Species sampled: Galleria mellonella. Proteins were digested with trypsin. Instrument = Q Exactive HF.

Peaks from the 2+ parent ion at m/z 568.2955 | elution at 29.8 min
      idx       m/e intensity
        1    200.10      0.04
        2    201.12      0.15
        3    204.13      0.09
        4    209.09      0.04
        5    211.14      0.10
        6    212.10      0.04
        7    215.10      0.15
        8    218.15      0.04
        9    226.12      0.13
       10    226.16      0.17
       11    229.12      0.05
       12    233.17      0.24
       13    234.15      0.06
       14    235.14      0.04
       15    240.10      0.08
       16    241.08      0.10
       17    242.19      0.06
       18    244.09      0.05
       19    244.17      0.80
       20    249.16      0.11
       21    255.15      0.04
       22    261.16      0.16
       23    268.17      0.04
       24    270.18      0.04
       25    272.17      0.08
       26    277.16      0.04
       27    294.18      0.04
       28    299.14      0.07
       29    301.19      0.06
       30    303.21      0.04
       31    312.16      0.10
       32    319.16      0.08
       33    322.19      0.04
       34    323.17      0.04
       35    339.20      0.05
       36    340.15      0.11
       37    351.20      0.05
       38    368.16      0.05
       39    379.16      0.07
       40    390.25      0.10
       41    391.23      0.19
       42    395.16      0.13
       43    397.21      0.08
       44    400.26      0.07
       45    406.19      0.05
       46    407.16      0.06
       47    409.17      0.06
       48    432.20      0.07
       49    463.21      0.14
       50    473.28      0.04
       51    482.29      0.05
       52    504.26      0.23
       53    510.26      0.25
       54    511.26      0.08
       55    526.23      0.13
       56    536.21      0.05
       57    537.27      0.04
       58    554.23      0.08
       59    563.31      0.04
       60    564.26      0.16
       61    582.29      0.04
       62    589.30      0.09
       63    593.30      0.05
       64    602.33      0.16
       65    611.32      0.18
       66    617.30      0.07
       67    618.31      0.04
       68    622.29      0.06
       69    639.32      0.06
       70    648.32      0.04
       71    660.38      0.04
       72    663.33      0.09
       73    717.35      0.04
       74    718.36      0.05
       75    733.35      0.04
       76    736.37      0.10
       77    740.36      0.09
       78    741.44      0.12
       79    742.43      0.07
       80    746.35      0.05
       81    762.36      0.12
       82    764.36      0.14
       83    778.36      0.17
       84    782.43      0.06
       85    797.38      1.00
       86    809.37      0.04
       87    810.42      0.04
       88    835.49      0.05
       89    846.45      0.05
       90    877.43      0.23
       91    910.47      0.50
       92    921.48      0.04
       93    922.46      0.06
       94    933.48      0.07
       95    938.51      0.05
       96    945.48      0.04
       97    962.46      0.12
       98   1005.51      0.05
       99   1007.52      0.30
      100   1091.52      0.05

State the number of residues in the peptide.
Peptide length = 10 residues.

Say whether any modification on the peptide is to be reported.
Yes. Modification list: carbamidomethylation on the N-terminus.

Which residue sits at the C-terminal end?
That is lysine (K).

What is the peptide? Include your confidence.
#1 [Carbamidomethyl]-APIGEGYFPK | 0.85
#2 another sequence or form | 0.15

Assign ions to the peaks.
244.17	y2 +PK
391.23	y3 +F
611.32	y5 +GY
740.36	y6 +E
797.38	y7 +G
910.47	y8 +I
1007.52	y9 +P
504.26	y9++
226.12	b2 +[Carbamidomethyl]-AP
339.20	b3 +I
582.29	b6 +GEG
226.16	y2-H2O
537.27	y4-NH3
244.09	internal-GEG
268.17	internal-PIG
368.16	internal-GYF
397.21	internal-PIGE
407.16	internal-GEGY
617.30	internal-PIGEGY

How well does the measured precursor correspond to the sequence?
Computed m/z 568.2928, giving +4.8 ppm error.

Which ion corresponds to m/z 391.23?
The ion observed at m/z 391.23 is y3. It represents the last 3 residues (FPK), charge 1+.

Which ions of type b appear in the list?
b2, b3 and b6.

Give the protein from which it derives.
tyrosinase (Q964D5), residues 265 to 274; number of other genes with the same peptide: 2.